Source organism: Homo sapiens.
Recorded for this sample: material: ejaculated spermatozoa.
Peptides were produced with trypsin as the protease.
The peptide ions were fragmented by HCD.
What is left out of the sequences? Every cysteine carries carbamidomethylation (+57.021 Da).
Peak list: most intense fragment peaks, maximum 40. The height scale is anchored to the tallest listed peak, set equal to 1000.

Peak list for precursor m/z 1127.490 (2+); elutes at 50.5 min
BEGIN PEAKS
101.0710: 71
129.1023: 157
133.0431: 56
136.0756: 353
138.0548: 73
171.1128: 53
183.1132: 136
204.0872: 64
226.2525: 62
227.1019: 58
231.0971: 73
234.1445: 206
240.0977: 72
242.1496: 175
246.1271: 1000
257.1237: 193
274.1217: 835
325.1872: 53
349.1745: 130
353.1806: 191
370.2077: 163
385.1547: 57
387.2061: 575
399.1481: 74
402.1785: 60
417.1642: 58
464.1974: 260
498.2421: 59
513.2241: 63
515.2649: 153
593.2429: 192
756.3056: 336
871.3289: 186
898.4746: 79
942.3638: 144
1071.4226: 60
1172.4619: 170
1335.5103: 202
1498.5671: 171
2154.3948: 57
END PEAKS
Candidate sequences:
1. CLLQQLYYTEADYEDDSK (0.90)
Calculated mass: 2252.9783 Da
From protein: IQ motif and ubiquitin-like domain-containing protein (IQUB, Q8NA54)
Protein positions: 646-663
Residues whose order the peaks leave open: C1-L2, Q5-L6, S17-K18
Interpreted peaks: 101.0710 imm(Q), 129.1023 y1-H2O, 133.0431 a1, 136.0756 imm(Y), 231.0971 TE internal, 234.1445 y2, 242.1496 LQ internal, 246.1271 a2, 257.1237 QQ internal, 274.1217 b2, 349.1745 y3, 370.2077 LQQ internal, 387.2061 b3, 417.1642 TEAD internal, 464.1974 y4, 498.2421 b4-NH3, 515.2649 b4, 593.2429 y5, 756.3056 y6, 871.3289 y7, 942.3638 y8, 1071.4226 y9, 1172.4619 y10, 1335.5103 y11, 1498.5671 y12